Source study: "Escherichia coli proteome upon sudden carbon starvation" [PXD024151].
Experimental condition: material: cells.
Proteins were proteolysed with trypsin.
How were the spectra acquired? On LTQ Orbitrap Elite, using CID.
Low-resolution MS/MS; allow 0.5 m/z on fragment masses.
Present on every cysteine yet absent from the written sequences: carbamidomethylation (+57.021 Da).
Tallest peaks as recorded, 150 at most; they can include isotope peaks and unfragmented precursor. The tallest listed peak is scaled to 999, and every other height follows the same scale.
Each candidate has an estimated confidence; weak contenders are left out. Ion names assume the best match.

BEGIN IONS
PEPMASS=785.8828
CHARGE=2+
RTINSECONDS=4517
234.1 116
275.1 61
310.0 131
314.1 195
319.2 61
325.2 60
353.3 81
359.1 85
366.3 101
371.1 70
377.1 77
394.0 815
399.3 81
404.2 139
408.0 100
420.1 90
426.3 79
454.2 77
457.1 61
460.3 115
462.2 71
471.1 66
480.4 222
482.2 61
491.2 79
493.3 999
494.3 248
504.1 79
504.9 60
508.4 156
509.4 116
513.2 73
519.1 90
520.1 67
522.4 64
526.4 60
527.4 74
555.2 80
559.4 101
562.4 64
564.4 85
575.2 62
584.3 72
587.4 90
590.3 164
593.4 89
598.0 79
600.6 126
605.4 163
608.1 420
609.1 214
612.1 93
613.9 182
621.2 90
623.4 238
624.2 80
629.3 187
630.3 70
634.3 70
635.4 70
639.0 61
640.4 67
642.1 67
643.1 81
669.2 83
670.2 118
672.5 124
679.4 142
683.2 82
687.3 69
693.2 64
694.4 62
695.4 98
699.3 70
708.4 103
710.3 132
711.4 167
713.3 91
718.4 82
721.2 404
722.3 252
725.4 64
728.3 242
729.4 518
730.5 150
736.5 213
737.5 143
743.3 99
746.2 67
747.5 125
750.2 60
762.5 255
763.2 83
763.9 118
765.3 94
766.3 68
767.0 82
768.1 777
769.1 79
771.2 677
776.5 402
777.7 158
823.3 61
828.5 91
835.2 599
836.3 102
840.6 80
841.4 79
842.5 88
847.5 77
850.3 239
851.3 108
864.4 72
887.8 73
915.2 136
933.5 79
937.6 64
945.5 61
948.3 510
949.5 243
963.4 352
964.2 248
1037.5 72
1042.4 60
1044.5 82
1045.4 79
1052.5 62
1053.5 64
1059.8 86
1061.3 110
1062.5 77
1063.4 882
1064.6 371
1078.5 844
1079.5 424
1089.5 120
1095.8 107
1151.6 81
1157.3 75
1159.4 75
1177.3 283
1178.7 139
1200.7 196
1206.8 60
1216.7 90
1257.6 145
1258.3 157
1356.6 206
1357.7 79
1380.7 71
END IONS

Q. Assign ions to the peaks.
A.
- y2 +SK, 234.1
- y3 +C, 394.0
- y4 +V, 493.3
- y5 +D, 608.1
- y6 +L, 721.2
- y7 +N, 835.2
- y8 +L, 948.3
- y9 +D, 1063.4
- y11 +GH, 1257.6
- y11(2+), 629.3
- y12 +V, 1356.6
- y13(2+) +T, 729.4
- b3 +(+26.02)-STV, 314.1
- b4 +G, 371.1
- b8, 850.3
- b9 +L, 963.4
- b10 +D, 1078.5
- b11 +V, 1177.3
- y3-NH3, 377.1
- b9-H2O, 945.5
- b10-NH3, 1061.3
- b11-H2O, 1159.4
- parent-H2O(2+), 776.5
- y4 isotope, 494.3
- y5 isotope, 609.1
- y7 isotope, 836.3
- b8 isotope, 851.3
- y8 isotope, 949.5
- b9 isotope, 964.2
- b10 isotope, 1079.5
- y12 isotope, 1357.7

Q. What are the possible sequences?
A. (+26.02)-STVGHDLNLDVCSK [85%]

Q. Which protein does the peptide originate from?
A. Large ribosomal subunit protein bL31 (rpmE, P0A7N0), residues 26 to 39.

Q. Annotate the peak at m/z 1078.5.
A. m/z 1078.5 is due to b10, that is, the first 10 residues (STVGHDLNLD), charge 1+.

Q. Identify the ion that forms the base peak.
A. m/z 493.3, ion y4, the last 4 residues (VCSK), charge 1+.